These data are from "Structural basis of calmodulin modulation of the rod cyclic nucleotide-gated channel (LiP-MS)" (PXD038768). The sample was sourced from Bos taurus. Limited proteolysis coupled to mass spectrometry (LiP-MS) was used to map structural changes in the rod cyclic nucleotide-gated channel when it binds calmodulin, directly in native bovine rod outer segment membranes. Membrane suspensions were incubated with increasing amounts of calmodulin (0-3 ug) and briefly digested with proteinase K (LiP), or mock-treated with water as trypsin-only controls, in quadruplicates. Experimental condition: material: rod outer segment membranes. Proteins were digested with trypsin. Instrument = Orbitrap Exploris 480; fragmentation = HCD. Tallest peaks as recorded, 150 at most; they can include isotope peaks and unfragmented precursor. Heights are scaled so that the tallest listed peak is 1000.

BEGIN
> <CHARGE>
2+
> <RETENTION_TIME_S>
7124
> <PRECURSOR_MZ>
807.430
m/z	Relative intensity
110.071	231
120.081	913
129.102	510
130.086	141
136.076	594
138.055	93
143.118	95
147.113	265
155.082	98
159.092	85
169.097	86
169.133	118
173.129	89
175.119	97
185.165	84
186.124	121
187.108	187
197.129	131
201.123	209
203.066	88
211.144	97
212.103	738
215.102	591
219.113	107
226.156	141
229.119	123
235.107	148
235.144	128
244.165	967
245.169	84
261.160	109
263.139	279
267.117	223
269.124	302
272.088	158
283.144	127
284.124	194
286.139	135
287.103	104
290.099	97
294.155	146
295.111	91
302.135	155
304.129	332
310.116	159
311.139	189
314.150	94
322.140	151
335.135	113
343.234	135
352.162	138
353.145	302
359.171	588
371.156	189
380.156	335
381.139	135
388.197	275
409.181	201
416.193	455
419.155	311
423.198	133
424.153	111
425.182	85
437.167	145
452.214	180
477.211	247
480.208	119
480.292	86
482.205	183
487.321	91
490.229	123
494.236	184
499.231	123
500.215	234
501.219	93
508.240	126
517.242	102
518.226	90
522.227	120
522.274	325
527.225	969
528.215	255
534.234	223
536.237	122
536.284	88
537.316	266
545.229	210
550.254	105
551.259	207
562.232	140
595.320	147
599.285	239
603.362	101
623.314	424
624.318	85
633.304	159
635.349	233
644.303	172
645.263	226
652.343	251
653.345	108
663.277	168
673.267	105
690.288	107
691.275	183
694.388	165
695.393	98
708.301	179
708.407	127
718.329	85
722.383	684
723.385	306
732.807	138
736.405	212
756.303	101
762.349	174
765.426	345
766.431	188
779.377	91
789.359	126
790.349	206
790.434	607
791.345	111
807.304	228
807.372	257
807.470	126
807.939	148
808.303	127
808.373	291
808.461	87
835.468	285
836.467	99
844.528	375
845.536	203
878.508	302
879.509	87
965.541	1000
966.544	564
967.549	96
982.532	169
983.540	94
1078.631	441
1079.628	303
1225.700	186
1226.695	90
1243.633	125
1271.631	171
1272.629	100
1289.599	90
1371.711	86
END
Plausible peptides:
1) VDSSFLSLLDGHVPK - confident
Mods: none; Share of listed intensity explained: 36%; Bond coverage: 13 of 14; Source protein: Armadillo repeat containing 10 (ARMC10, A0ABI0NM64); Species: Bos taurus; Precursor neutral mass: 1612.845 Da; Order not shown by the fragments: V1-D2
Labelled peaks:
Imm-H: 110.071
Imm-F: 120.081
y1-H2O: 129.102
y1-NH3: 130.086
y1: 147.113
a2: 187.108
b2: 215.102
y2-H2O: 226.156
y2: 244.165
y2 isotope: 245.169
internal-DSS-H2O: 272.088
b3-H2O: 284.124
internal-LDG: 286.139
internal-DSS: 290.099
internal-GHV: 294.155
b3: 302.135
internal-SSF-H2O: 304.129
internal-DGH: 310.116
internal-SSF: 322.140
y3: 343.234
b4-H2O: 371.156
internal-DGHV: 409.181
internal-LDGH: 423.198
internal-DSSF: 437.167
y4: 480.292
a5: 508.240
b5-H2O: 518.226
b5: 536.237
y5: 537.316
y6: 652.343
y6 isotope: 653.345
y7: 765.426
y7 isotope: 766.431
y8: 878.508
y8 isotope: 879.509
y9: 965.541
y9 isotope: 966.544
y9 2nd isotope: 967.549
y10: 1078.631
y10 isotope: 1079.628
y11: 1225.700
y11 isotope: 1226.695
a12: 1243.633
b12: 1271.631
b12 isotope: 1272.629